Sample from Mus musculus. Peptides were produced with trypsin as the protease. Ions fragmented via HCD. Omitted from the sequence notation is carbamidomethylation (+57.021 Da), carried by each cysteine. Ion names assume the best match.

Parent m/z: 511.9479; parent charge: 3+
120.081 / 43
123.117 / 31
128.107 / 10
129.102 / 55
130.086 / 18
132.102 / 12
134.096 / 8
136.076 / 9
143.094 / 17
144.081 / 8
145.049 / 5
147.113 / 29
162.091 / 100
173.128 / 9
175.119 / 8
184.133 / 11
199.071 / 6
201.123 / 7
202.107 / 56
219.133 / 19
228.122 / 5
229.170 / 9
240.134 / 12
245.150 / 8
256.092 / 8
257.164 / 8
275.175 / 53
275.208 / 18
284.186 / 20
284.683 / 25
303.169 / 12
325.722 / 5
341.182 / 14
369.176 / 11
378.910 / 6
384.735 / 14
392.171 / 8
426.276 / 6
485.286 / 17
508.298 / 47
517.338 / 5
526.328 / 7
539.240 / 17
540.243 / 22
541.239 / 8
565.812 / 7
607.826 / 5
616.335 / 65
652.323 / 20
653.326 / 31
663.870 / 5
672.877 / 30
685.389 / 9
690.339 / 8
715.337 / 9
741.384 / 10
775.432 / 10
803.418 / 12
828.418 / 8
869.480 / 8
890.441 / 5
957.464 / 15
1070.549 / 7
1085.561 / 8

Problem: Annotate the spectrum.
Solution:
147.113 y1 +K
275.208 y2 +K
517.338 y4 +IE
508.298 y8^2+
565.812 y9^2+ +D
616.335 y10^2+ +T
672.877 y11^2+ +L
303.169 b2 +(ac)-FL
129.102 y1-H2O
130.086 y1-NH3
607.826 y10-NH3^2+
663.870 y11-H2O^2+
162.091 a1
275.175 a2
120.081 imm. F

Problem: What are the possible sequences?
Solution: (ac)-FLTDLRNDIEKK (probable)

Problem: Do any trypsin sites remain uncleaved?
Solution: Yes, 2: after R6 and K11.